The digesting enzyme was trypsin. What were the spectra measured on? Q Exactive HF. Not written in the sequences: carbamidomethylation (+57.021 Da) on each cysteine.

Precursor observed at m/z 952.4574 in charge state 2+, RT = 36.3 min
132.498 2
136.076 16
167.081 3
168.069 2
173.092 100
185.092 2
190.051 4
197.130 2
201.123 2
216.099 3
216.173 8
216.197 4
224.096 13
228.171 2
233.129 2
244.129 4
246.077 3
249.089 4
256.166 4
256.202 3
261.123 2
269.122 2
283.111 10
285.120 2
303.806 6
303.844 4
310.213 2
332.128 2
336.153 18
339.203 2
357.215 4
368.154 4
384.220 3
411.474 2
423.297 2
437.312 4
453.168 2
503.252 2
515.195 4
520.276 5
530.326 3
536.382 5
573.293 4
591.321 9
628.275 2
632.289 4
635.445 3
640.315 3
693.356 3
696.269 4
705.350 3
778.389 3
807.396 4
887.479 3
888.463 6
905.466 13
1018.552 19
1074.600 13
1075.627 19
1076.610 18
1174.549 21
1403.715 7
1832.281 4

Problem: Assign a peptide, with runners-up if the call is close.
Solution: KDLYANTVLSGGTTM(+15.99)YPG
Reliability: very strong

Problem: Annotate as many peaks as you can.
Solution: 136.076 immonium Y, 173.092 y2, 201.123 int TV, 216.099 int NT, 233.129 int YP-CO, 244.129 b2, 249.089 int TM(+15.99), 261.123 int YP, 336.153 y3, 339.203 b3-H2O, 357.215 b3, 503.252 b4-NH3, 520.276 b4, 573.293 b5-H2O, 591.321 b5, 705.350 b6, 887.479 b8-H2O, 888.463 b8-NH3, 905.466 b8, 1018.552 b9, 1403.715 b14-H2O

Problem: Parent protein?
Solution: Actin, cytoplasmic 2 (Actg1, P63260), residues 291 to 308 (shared; other genes: 1).

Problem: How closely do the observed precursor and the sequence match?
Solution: The error is -1.6 ppm relative to the theoretical m/z of 952.4589.

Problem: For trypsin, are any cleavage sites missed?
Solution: 1, on the C-terminal side of K1.

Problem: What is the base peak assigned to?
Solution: m/z 173.092 corresponds to y2, i.e. the last 2 residues (PG), charge 1+.